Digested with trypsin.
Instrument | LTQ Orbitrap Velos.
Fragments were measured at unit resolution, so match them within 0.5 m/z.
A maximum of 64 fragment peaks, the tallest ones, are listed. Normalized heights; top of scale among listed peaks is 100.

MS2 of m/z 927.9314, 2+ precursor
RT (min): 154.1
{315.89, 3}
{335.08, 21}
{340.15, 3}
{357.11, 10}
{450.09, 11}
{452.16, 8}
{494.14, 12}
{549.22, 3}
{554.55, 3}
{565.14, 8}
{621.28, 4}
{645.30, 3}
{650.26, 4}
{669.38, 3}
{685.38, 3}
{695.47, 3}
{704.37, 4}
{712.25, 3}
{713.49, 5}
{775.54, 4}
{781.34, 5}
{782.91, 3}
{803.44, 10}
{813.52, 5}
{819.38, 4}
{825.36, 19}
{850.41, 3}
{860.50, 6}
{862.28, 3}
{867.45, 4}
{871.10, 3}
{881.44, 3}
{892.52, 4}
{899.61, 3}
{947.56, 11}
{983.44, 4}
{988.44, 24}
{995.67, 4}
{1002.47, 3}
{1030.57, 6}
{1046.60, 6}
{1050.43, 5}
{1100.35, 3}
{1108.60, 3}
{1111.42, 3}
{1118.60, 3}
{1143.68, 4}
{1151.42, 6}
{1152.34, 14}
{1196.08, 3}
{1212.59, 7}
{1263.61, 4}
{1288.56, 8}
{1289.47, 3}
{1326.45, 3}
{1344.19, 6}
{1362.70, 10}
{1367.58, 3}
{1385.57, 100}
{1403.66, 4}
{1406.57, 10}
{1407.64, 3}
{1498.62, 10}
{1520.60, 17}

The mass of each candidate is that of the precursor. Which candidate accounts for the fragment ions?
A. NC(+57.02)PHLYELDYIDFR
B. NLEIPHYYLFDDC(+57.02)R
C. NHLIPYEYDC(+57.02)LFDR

Answer: B

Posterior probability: 99%
Ion assignments: 335.08 -> y2; 340.15 -> b3-NH3; 357.11 -> b3; 450.09 -> y3; 452.16 -> b4-H2O; 549.22 -> b5-H2O; 565.14 -> y4; 704.37 -> b6; 712.25 -> y5; 825.36 -> y6; 850.41 -> b7-NH3; 867.45 -> b7; 988.44 -> y7; 1002.47 -> a8; 1030.57 -> b8; 1151.42 -> y8; 1288.56 -> y9; 1289.47 -> y9 iso1; 1367.58 -> y10-H2O; 1385.57 -> y10; 1498.62 -> y11; 1520.60 -> b12